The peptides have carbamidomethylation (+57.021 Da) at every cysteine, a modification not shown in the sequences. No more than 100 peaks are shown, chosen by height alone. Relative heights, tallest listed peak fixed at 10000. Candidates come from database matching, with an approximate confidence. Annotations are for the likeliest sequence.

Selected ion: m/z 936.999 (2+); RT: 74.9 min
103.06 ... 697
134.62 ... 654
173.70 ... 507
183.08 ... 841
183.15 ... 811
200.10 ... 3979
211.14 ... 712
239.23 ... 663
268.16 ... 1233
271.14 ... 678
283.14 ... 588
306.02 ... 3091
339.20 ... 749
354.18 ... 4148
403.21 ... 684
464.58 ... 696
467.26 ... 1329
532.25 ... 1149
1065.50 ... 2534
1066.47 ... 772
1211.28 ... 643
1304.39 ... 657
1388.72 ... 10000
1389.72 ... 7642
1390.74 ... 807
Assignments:
b2-17	183.08
internal IP-28	183.15
b2	200.10
internal IP	211.14
b3	271.14
b4-18	354.18
y3	403.21
b5-18	467.26
y4	532.25
y9	1065.50
y12	1388.72
y12 M+1	1389.72
y12 M+2	1390.74
What it could be:
#1 AQATIPLLGYVVDEMPR: 0.90
Modifications: none
Share of listed intensity explained: 76%
Cleavages seen: 6 of 16
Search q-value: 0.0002
Observed mass: 1871.983 Da

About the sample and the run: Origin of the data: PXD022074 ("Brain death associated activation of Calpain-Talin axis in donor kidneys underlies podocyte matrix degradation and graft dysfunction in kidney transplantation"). Taxon: Homo sapiens. Sample details: run type: fraction series; material: kidney cortex biopsy, pooled; fraction: gel slice 07. Protein digestion was performed with trypsin. MS used: Q Exactive HF.